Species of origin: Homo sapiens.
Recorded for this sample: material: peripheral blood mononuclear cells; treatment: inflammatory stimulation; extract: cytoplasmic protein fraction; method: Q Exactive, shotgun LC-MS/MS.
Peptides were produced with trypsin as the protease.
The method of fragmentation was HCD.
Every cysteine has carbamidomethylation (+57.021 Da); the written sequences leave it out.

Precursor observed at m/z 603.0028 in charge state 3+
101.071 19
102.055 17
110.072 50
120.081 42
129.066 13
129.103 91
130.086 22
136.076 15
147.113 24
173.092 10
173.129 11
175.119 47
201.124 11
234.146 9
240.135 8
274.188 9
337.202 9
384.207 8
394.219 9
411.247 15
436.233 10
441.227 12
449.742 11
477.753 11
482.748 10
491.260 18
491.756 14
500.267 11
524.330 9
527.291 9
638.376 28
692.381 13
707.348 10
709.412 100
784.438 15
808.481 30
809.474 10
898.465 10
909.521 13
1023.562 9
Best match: KERELQNTVANLHVR, probability 0.99
Modified residues: none | Chemical formula: C76H131N27O24 | Calculated monoisotopic mass: 1805.9860 Da | Source protein: Secretory carrier-associated membrane protein 2 (SCAMP2, O15127) | Protein positions: 102-116 | Species: Homo sapiens | Precursor neutral mass: 1805.987 Da | Order not fixed by the main ion series: K1-Q6
Assignments:
175.12 → y1
274.19 → y2
411.25 → y3
524.33 → y4
638.38 → y5
709.41 → y6
808.48 → y7
909.52 → y8
1023.56 → y9
784.44 → b6
449.74 → b7++
500.27 → b8++
394.22 → y3-NH3
692.38 → y6-NH3
240.14 → b2-H2O
384.21 → b6-NH3++
441.23 → b7-NH3++
491.26 → b8-H2O++
491.76 → b8-NH3++
173.13 → int(TV-CO)
201.12 → int(TV)
436.23 → int(ANLH)
527.29 → int(RELQ)
101.07 → imm Q
102.06 → imm E
110.07 → imm H